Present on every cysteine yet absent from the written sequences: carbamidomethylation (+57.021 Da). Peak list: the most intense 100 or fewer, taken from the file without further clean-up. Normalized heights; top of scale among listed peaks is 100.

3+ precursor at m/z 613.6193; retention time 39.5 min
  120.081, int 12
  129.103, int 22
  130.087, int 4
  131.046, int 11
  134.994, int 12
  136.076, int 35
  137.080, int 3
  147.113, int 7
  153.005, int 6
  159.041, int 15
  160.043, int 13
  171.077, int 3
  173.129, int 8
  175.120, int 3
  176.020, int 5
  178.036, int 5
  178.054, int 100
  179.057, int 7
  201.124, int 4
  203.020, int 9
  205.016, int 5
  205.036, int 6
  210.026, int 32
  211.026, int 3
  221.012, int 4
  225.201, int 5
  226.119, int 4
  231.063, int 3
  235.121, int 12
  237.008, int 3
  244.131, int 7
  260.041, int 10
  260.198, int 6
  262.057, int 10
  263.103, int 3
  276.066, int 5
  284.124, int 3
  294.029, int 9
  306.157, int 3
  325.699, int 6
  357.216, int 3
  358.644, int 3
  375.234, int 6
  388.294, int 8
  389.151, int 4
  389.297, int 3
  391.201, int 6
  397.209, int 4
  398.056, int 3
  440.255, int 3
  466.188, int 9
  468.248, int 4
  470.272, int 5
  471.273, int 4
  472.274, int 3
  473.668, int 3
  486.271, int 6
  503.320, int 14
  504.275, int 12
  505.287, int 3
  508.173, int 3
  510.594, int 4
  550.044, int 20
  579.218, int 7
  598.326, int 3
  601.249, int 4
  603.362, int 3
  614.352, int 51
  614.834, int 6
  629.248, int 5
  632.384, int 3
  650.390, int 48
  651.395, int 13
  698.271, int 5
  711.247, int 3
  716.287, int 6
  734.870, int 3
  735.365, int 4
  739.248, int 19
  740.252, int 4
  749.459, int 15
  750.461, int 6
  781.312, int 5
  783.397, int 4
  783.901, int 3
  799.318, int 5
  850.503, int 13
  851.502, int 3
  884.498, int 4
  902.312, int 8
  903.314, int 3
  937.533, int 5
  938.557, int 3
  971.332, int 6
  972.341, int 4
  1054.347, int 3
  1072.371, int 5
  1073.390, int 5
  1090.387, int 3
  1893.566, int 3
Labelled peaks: [(120.081, "Imm-F"), (129.103, "y1-H2O"), (130.087, "y1-NH3"), (131.046, "a1"), (136.076, "Imm-Y"), (137.080, "Imm-Y M+1"), (147.113, "y1"), (159.041, "b1"), (260.198, "y2"), (306.157, "internal PHA"), (325.699, "y5++"), (357.216, "internal DKL"), (375.234, "y6++"), (388.294, "y3"), (389.297, "y3 M+1"), (391.201, "internal FDK"), (466.188, "internal PHAC"), (503.320, "y4"), (579.218, "b5"), (629.248, "internal PHACY"), (632.384, "y5-H2O"), (650.390, "y5"), (651.395, "y5 M+1"), (716.287, "internal PHACYS"), (734.870, "y12++"), (739.248, "b6"), (740.252, "b6 M+1"), (749.459, "y6"), (750.461, "y6 M+1"), (783.397, "y13++"), (783.901, "y13++ M+1"), (850.503, "y7"), (851.502, "y7 M+1"), (902.312, "b7"), (903.314, "b7 M+1"), (937.533, "y8"), (971.332, "b8-H2O"), (972.341, "b8-H2O M+1"), (1090.387, "b9")]
Candidate: [Carbamyl]-DDPHACYSTVFDKLK - good, 90%
Modified residues: carbamylation on the N-terminus; Chemical formula: C80H119N21O27S; Calculated monoisotopic mass: 1837.8305 Da; Error: +3.0 ppm; Matched intensity: 42%; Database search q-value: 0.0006; Protein: Albumin (ALB, P02769); Residues: 387-401; Species: Bos taurus; Measured neutral mass: 1837.836 Da; Order not shown by the fragments: H4-A5

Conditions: Sampled organism(s): Homo sapiens. Sample conditions: material: conditioned medium; extract: GFP-trap immunoprecipitation after DTBP cross-linking. The proteins had been digested by trypsin. Acquired on Q Exactive HF with HCD.